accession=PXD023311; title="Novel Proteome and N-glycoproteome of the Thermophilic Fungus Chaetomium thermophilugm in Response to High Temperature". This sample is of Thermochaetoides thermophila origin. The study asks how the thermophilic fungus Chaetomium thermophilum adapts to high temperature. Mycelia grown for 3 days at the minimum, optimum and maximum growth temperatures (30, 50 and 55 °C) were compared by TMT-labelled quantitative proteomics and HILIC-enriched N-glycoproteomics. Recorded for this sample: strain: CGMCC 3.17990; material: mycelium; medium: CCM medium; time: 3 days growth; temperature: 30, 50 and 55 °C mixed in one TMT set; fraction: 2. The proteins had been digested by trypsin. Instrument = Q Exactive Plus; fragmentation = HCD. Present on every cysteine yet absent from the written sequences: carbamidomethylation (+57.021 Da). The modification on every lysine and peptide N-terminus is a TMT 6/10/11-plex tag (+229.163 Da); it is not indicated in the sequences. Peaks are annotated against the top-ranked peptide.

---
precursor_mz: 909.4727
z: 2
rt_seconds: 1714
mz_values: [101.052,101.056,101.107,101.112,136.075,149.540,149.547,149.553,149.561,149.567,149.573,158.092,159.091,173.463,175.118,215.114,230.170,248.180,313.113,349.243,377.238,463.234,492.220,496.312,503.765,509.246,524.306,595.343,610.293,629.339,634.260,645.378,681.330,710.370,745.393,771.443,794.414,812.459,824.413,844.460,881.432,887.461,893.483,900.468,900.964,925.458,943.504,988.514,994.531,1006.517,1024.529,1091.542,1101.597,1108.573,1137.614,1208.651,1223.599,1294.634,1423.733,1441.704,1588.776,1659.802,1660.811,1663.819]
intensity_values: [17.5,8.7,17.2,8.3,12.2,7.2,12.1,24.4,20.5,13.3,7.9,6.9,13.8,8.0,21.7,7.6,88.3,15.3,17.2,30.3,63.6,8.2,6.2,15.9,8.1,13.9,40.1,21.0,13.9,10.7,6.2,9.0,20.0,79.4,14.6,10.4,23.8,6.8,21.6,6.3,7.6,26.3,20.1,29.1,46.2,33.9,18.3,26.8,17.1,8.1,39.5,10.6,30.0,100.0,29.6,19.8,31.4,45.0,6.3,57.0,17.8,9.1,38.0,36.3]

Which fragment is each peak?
{"y1": 175.118, "y5": 509.246, "y6": 610.293, "y7": 681.330, "y8": 794.414, "y9": 893.483, "y10": 994.531, "y11": 1108.573, "y12": 1223.599, "y13": 1294.634, "y14": 1441.704, "b1": 377.238, "b2": 524.306, "b3": 595.343, "b4": 710.370, "b5": 824.413, "b6": 925.458, "b7": 1024.529, "b8": 1137.614, "b9": 1208.651, "b12": 1423.733, "y1-17": 158.092, "y2-17": 215.114, "y5-17": 492.220, "y11-17": 1091.542, "b7-18": 1006.517, "a1": 349.243, "a2": 496.312, "precursor-18^2": 900.468, "precursor-17^2": 900.964, "immonium Y": 136.075, "tag ion": 230.170}

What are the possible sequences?
FFAN[+0.9840]NTVLATGGYGR (confident, 99%)